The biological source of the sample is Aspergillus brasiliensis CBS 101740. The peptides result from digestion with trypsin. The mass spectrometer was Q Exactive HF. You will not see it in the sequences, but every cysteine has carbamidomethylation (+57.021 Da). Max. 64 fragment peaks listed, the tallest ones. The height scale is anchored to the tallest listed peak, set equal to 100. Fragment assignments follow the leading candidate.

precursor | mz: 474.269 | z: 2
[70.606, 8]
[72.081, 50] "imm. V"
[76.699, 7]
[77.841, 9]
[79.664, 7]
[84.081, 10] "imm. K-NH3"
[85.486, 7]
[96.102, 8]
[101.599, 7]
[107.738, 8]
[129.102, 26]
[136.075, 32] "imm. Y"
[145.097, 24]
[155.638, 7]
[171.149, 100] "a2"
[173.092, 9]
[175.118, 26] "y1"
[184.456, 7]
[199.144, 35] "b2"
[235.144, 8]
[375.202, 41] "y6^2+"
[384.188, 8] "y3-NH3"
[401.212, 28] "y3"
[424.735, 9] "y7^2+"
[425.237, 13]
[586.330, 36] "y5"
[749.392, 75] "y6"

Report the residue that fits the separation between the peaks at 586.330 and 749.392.
The gap amounts to 163.062; the matching residue is tyrosine (Y) at residue mass 163.063.

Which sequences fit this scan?
* VVYGKPER (99%)

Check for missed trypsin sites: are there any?
Zero.

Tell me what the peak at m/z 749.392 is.
It is y6 at m/z 749.392: the last 6 residues (YGKPER), charge 1+.

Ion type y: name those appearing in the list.
y1, y3, y5, y6 and y7.